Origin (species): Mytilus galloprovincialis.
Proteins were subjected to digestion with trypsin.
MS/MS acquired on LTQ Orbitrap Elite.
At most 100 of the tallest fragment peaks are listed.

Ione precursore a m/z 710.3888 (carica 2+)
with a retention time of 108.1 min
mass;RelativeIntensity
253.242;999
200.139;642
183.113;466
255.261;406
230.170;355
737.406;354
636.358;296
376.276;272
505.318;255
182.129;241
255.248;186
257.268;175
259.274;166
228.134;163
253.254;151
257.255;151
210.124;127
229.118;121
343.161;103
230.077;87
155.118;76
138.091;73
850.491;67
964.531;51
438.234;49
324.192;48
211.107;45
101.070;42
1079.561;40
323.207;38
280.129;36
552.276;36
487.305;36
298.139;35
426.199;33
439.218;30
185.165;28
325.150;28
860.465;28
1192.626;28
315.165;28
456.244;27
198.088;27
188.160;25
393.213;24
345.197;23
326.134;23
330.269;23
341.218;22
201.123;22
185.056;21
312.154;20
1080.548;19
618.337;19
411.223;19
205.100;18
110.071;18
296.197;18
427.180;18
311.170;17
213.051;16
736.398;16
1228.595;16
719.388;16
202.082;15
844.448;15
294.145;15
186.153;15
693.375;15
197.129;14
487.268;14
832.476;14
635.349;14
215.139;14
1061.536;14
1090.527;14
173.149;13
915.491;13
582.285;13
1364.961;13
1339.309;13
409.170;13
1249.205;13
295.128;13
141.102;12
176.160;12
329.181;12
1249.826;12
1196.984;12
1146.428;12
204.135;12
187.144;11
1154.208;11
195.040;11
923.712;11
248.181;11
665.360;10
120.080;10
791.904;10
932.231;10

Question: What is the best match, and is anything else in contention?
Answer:
1. QVLDNLTMEK(tmt) - high

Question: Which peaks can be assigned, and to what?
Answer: 200.14: a2; 230.17: cleaved tag; 737.41: y4; 636.36: y3; 376.28: y1; 505.32: y2; 228.13: b2; 210.12: b2-H2O; 343.16: int LDN; 850.49: y5; 964.53: y6; 438.23: b4-H2O; 324.19: b3-NH3; 211.11: b2-NH3; 101.07: a1; 1079.56: y7; 323.21: b3-H2O; 552.28: b5-H2O; 487.31: y2-H2O; 439.22: b4-NH3; 456.24: b4; 341.22: b3; 311.17: int NLT-H2O; 719.39: y4-H2O; 832.48: y5-H2O; 329.18: int NLT; 665.36: b6-H2O

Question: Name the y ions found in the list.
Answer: y1, y2, y3, y4, y5, y6 and y7.

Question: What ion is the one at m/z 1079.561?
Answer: The ion observed at m/z 1079.561 is y7. It represents the last 7 residues (DNLTMEK), charge 1+.

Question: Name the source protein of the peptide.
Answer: Keratin, type I cytoskeletal 9 (KRT9, P35527, Homo sapiens), residues 262 to 271.

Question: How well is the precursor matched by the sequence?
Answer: Theoretical m/z = 710.3894, thus error = -0.8 ppm.